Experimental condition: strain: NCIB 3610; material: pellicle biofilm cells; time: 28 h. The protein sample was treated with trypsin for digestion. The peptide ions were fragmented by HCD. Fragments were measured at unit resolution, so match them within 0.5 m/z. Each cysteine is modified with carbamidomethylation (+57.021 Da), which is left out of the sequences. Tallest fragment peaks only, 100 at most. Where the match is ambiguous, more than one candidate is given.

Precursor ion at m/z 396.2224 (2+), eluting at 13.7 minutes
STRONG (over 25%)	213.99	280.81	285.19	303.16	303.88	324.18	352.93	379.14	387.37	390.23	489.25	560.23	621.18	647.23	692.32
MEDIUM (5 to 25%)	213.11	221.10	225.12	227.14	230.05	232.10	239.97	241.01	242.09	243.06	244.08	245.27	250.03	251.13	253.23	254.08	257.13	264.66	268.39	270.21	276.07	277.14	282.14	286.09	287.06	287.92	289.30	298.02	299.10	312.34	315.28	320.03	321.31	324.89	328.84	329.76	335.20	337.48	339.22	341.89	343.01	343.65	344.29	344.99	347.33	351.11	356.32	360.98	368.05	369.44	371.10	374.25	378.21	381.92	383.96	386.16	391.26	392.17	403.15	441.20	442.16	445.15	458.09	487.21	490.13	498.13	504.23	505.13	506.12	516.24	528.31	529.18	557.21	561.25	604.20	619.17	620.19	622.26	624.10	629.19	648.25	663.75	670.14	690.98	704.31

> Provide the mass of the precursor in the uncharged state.
The m/z less the proton mass (1.00728), all multiplied by 2, is 790.430 Da.

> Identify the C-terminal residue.
The residue is arginine (R).

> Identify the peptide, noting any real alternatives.
SGSAVSKR
Est. probability: 99%
Competing matches: n/a

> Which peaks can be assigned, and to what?
232.10 b3, 280.81 y5^2, 285.19 y2-H2O or b4-H2O, 303.16 y2, 324.18 y6^2, 352.93 y7^2, 387.37 prec-H2O^2, 390.23 y3, 391.26 y3 M+1, 489.25 y4, 490.13 y4 M+1, 560.23 y5, 561.25 y5 M+1, 647.23 y6, 648.25 y6 M+1, 704.31 y7

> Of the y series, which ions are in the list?
y2, y3, y4, y5, y6 and y7.

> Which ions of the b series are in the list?
b3.

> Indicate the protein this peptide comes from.
ATP synthase subunit delta (atpH, P37811), residues 2 to 9.

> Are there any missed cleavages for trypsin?
The chain stayed uncut after K7, which makes 1.